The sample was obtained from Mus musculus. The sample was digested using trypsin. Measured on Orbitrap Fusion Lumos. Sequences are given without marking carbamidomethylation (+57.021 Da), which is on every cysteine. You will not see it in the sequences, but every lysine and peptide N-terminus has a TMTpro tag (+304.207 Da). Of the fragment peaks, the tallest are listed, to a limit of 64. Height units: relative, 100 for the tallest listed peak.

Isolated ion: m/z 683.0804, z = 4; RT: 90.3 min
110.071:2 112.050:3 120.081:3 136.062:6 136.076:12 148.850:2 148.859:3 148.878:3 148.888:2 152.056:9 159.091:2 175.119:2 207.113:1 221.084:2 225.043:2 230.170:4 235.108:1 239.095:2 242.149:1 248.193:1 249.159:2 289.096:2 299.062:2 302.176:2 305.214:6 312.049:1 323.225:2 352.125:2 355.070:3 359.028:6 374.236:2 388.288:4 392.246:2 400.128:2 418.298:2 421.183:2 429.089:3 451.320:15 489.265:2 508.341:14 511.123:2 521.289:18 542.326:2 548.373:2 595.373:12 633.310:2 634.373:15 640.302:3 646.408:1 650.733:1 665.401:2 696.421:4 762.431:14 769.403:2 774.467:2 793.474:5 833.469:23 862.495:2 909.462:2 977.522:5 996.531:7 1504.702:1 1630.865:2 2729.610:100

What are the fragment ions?
y1 451.320
y2 508.341
y3 595.373
y4 696.421
y5 793.474
b1 392.246
b2 521.289
b3 634.373
b4 762.431
b5 833.469
b6 996.531
y6-98 862.495
y7-98 977.522
y7-98^2+ 489.265
y9-98^2+ 633.310
internal AY-28 207.113
internal AY 235.108
internal LQ 242.149
internal QC 289.096
immonium Y 136.076
tag ion 305.214

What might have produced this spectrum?
#1 SELQAYIEQCQDS(+79.97)PTSGK (very high)

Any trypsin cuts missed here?
No missed sites.

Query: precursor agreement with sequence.
By calculation the m/z is 683.0801, which means an error of +0.5 ppm.